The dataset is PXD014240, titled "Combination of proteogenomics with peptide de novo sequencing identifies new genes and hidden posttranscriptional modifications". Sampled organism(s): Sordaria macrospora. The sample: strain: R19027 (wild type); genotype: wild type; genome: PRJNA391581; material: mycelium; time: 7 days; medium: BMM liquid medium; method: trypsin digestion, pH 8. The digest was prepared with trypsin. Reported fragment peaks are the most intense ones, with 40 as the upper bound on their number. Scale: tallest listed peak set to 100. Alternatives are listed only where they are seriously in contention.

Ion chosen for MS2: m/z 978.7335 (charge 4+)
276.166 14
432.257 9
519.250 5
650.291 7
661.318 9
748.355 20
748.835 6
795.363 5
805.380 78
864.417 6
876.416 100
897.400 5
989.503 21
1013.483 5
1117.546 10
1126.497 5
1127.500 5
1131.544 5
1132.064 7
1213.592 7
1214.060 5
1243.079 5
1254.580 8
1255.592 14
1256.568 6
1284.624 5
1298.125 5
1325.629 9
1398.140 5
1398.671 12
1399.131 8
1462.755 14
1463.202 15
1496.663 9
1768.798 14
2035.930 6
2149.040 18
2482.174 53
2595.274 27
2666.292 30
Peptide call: SQAEEHLQNNWTSSRPGLLLM(+31.99)GLAEQIAGSNDASVR
Confidence in the match: unlikely, 35%
Peak identities:
432.257 → y(4)
661.318 → y(6) +ND
748.355 → y(7) +S
805.380 → y(8) +G
876.416 → y(9) +A
989.503 → y(10) +I
1117.546 → y(11) +Q
795.363 → b(7)
1768.798 → b(15)
2035.930 → b(18) +PGL
2149.040 → b(19) +L
2482.174 → b(22) +LM(+31.99)G
2595.274 → b(23) +L
1298.125 → b(23)^2
2666.292 → b(24) +A
1213.592 → b(34)^3